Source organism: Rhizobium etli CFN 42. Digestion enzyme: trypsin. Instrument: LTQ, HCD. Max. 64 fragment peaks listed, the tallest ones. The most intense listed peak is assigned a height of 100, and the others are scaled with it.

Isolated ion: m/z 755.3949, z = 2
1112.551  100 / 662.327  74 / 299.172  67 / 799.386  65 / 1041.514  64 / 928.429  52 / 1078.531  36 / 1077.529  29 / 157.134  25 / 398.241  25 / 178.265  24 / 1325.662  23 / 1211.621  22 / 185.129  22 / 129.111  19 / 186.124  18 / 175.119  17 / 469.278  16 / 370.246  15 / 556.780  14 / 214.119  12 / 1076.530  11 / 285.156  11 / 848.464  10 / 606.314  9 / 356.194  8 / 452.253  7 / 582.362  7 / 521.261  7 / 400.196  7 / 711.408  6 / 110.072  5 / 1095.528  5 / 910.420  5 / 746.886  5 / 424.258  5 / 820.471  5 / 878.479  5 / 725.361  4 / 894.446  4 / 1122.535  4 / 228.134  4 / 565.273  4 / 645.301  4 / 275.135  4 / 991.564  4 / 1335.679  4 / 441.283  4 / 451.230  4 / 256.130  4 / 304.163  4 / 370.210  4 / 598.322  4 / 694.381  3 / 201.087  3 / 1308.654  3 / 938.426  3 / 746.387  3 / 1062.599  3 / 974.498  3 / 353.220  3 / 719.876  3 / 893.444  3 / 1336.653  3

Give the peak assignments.
175.119 [y1 +R], 304.163 [y2 +E], 451.230 [y3 +F], 565.273 [y4 +N], 662.327 [y5 +P], 799.386 [y6 +H], 400.196 [y6^2], 928.429 [y7 +E], 1041.514 [y8 +L], 521.261 [y8^2], 1112.551 [y9 +A], 556.780 [y9^2], 1211.621 [y10 +V], 606.314 [y10^2], 1325.662 [y11 +N], 719.876 [y12^2 +I], 185.129 [b2 +AI], 299.172 [b3 +N], 398.241 [b4 +V], 469.278 [b5 +A], 582.362 [b6 +L], 711.408 [b7 +E], 848.464 [b8 +H], 1335.679 [b12], 645.301 [y5-NH3], 910.420 [y7-H2O], 1095.528 [y9-NH3], 452.253 [b5-NH3], 694.381 [b7-NH3], 157.134 [a2], 370.246 [a4], 441.283 [a5], 820.471 [a8], 746.387 [precursor-H2O^2], 746.886 [precursor-NH3^2], 186.124 [NV-CO internal], 214.119 [NV internal], 228.134 [IN internal], 285.156 [NVA internal], 110.072 [immonium H]

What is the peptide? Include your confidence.
AINVALEHPNFER
Estimated probability: 99%

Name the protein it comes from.
Probable deacetylase protein (RHE_CH00917, Q2KBQ8), residues 29 to 41.